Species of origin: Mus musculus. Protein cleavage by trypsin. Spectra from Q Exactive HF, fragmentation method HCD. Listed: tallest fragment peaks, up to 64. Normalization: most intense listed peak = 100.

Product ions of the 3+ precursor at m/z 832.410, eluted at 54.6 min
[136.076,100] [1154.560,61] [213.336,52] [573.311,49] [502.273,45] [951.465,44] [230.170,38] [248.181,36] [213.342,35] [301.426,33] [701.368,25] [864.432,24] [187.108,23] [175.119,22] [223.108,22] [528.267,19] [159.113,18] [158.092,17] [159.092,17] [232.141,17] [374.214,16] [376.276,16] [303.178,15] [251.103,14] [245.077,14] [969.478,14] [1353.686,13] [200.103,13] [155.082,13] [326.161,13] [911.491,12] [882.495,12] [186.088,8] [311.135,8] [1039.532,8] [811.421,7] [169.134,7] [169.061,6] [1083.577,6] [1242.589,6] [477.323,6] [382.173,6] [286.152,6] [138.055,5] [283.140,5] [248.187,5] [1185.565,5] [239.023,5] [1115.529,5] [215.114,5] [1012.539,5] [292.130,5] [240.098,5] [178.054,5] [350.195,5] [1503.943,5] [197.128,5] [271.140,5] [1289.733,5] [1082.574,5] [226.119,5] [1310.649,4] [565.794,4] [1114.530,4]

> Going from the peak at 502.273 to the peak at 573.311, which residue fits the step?
Gap 71.038: alanine (A), residue mass 71.037.

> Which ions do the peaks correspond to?
y1 +R	175.119
y2 +G	232.141
y3 +A	303.178
y4 +A	374.214
y6 +GA	502.273
y7 +A	573.311
y8 +Q	701.368
y9 +Y	864.432
y10 +S	951.465
y11 +Y	1114.530
y12 +A	1185.565
y13 +G	1242.589
b2 +GQ	186.088
b4 +WR	528.267
b7 +PVS	811.421
b9 +VE	1039.532
b10 +D	1154.560
b12 +VG	1310.649
y2-NH3	215.114
y3-NH3	286.152
b2-NH3	169.061
a2	158.092
internal VS-CO	159.113
internal PV-CO	169.134
internal VS	187.108
internal PV	197.128
internal QA	200.103
internal YS-CO	223.108
internal ED	245.077
internal YS	251.103
internal AGAA	271.140
internal YQ	292.130
immonium Y	136.076
immonium W	159.092
y11 isotope	1115.529

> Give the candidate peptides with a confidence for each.
GQWRPVSVEDVGAYSYQAGAAAGR, 99%

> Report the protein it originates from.
Brain-enriched guanylate kinase-associated protein (Begain, Q68EF6), residues 415 to 438.